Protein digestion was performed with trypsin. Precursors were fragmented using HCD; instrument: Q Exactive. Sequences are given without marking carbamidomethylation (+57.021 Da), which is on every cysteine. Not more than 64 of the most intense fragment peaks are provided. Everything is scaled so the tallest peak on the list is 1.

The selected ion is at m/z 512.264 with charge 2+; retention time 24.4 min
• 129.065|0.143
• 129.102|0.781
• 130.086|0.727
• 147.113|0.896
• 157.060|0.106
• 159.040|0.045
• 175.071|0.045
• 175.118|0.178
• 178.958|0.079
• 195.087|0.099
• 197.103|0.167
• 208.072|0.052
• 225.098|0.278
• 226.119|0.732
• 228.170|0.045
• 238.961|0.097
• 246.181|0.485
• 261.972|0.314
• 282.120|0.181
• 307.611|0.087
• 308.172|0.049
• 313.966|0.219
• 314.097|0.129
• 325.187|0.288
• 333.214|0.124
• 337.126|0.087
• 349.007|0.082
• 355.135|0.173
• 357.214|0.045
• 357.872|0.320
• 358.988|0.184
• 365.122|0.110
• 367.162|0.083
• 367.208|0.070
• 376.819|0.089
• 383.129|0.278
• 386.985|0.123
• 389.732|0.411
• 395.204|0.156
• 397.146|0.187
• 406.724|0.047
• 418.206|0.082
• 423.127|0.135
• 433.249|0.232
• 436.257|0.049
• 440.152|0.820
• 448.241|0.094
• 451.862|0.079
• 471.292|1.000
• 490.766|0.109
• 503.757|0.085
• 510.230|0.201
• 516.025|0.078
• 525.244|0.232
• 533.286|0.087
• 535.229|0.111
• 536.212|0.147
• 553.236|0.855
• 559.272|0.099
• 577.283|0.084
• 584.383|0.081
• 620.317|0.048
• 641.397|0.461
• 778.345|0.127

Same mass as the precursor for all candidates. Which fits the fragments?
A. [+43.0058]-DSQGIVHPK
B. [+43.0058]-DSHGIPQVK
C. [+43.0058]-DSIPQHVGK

Option B. Ion matches (b and y): 4 for A, 11 for B and 4 for C.

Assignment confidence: strong, 90%
Annotation:
147.113  y1
246.181  y2
471.292  y4
641.397  y6
389.732  y7++
433.249  y8++
159.040  b1
383.129  b3
440.152  b4
553.236  b5
778.345  b7
129.102  y1-H2O
130.086  y1-NH3
228.170  y2-H2O
357.214  y3-NH3
365.122  b3-H2O
535.229  b5-H2O
355.135  a3
525.244  a5
195.087  int(HG)
197.103  int(SH-CO)
225.098  int(SH)
226.119  int(PQ)
282.120  int(SHG)
308.172  int(HGI)
325.187  int(PQV)
395.204  int(SHGI)